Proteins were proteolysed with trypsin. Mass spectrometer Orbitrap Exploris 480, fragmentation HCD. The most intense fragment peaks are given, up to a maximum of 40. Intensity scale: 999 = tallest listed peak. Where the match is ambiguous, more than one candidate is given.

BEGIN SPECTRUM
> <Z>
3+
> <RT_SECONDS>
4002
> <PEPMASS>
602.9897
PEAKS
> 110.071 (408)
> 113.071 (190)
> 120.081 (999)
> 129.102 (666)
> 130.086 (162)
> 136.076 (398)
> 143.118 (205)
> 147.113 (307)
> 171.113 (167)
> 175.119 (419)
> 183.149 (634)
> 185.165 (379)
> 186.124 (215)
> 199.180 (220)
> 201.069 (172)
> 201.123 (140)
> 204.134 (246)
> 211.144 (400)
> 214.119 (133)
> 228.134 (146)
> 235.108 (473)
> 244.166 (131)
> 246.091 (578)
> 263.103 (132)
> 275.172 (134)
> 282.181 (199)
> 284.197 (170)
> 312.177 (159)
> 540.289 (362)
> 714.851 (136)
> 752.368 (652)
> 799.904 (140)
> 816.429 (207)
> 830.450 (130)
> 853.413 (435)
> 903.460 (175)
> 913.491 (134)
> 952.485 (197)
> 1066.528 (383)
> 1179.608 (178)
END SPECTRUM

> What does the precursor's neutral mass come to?
Applying (m/z − 1.00728) × 3 yields 1805.947 Da.

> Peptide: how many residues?
Length: 16 residues.

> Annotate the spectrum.
175.12 y(1)
540.29 y(4)
752.37 y(6)
853.41 y(7)
952.49 y(8)
1066.53 y(9)
1179.61 y(10)
246.09 b(2)
284.20 internal GIL
110.07 imm. H

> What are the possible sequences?
  MNVGILLNVTPDHLDR: 0.99